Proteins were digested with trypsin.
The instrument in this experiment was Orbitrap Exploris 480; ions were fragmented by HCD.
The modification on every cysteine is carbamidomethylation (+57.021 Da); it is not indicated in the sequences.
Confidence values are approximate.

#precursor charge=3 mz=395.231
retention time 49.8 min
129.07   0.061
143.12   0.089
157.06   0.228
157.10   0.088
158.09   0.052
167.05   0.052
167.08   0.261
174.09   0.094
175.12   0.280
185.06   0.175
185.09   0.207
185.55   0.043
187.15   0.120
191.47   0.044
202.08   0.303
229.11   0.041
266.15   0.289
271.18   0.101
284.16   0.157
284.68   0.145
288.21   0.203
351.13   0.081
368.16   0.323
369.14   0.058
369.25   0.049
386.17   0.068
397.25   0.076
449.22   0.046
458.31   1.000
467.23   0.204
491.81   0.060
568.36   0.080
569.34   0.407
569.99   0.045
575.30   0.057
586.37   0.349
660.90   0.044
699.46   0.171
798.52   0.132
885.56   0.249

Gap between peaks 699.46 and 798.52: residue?
The gap amounts to 99.06; the matching residue is valine (V) at residue mass 99.07.

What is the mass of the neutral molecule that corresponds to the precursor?
1182.671 Da, from (m/z − 1.00728) × 3.

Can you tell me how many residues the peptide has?
11 residues long.

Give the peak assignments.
[(157.10, "internal PS-CO"), (158.09, "y1-NH3"), (167.08, "internal PS-H2O"), (174.09, "a2"), (175.12, "y1"), (185.06, "b2-NH3"), (185.09, "internal PS"), (202.08, "b2"), (266.15, "internal PSV-H2O"), (271.18, "y2-NH3"), (284.16, "internal PSV"), (288.21, "y2"), (368.16, "b4-H2O"), (369.14, "b4-NH3"), (386.17, "b4"), (397.25, "internal PSVL"), (458.31, "y4"), (467.23, "b5-H2O"), (491.81, "y9 2+"), (569.34, "y5-NH3"), (586.37, "y5"), (699.46, "y6"), (798.52, "y7"), (885.56, "y8")]

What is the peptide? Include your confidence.
SNPSVLQGLLR (99%)

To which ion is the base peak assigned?
The peak at m/z 458.31 is assigned to y4, which represents the last 4 residues (GLLR), charge 1+.

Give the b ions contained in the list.
b2 and b4.

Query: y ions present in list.
y1, y2, y4, y5, y6, y7, y8 and y9.

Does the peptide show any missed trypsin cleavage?
No.